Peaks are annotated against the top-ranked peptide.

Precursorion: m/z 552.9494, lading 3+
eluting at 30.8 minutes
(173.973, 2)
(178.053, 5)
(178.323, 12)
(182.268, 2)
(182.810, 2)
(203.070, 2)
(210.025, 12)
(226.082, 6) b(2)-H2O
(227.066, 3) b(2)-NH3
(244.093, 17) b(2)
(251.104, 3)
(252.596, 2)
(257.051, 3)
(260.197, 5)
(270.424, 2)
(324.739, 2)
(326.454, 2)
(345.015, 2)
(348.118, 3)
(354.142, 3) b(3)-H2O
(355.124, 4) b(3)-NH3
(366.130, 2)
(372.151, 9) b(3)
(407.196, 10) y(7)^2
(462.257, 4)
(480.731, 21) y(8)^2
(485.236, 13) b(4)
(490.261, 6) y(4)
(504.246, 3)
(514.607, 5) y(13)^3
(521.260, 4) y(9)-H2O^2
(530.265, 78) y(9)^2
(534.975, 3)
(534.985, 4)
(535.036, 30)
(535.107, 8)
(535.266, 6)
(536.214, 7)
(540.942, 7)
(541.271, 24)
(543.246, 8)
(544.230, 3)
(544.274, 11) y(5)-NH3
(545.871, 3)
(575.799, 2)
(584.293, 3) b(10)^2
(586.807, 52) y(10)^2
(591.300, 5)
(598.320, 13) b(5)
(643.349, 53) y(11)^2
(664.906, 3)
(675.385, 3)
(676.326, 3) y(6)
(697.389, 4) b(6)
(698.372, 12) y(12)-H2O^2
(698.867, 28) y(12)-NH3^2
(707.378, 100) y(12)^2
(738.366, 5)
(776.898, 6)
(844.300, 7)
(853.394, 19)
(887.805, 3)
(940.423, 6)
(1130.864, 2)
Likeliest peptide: DQQLIVFHDATVDR (confidence 99%)
Theoretical neutral mass: 1655.8267 Da | Error: -0.2 ppm | Matched intensity: 66% | Bonds covered: 9 of 13 | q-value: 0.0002 | Stretches of unproven order: D9-A10, T11-R14

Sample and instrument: Species sampled: Staphylococcus aureus. Activity-based protein profiling was used to find active retaining glycosidases in methicillin-resistant Staphylococcus aureus as possible drug targets. Live USA300 JE2 cells were labelled with a cocktail of three biotinylated glycosidase probes or with DMSO vehicle, in three biological replicates, and the probe-bound proteins were enriched on streptavidin and identified by LC-MS/MS. Candidate enzymes were then tested by CRISPRi silencing for growth, biofilm formation and virulence. Experimental condition: strain: USA300 JE2; material: cells; medium: tryptic soy agar with 100 mM MgCl2; time: 24 h growth; extract: streptavidin enrichment of probe-labelled proteins. Digested with trypsin. The spectra come from LTQ Orbitrap, and fragmentation was by CID.